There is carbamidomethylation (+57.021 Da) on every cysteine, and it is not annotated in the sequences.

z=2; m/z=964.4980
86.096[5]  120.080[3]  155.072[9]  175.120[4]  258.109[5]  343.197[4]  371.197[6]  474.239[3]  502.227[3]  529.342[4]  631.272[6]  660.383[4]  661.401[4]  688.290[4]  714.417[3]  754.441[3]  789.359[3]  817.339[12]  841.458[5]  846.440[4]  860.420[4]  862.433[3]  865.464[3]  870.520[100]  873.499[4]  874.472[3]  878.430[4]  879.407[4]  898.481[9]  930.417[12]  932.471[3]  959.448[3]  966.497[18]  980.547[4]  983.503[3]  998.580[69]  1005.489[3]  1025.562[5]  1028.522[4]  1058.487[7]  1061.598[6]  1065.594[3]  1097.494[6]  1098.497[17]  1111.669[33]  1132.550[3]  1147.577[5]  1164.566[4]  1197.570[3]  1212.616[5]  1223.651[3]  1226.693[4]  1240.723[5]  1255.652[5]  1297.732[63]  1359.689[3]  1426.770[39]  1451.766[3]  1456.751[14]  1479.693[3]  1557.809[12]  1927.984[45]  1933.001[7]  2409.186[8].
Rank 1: AADLMEGEIQPLMGLLAR (confident)
Elemental formula: C83H142N22O26S2 | Calculated monoisotopic mass: 1926.9907 Da | Mass error: -4.8 ppm | Share of listed intensity explained: 68% | Backbone bonds with an ion: 11 of 17 | Neutral mass: 1926.981 Da | Residues whose order the peaks leave open: A1-D3, P11-L12, G14-A17
Assigned peaks: 870.520 y8, 998.580 y9, 1297.732 y12, 1927.984 precursor, 1426.770 y13, 1111.669 y10, 930.417 b9, 817.339 b8, 1557.809 y14, 1058.487 b10, 371.197 b4, 631.272 b6, 86.096 L/I immonium, 1240.723 y11, 258.109 b3, 343.197 a4, 529.342 y5, 688.290 b7, 660.383 y6, 175.120 y1, 474.239 a5, 502.227 b5

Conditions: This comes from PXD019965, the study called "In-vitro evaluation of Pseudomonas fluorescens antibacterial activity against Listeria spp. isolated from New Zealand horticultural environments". Sample from Pseudomonas fluorescens. The peptides come from proteins digested with trypsin. Data were collected on TripleTOF 6600.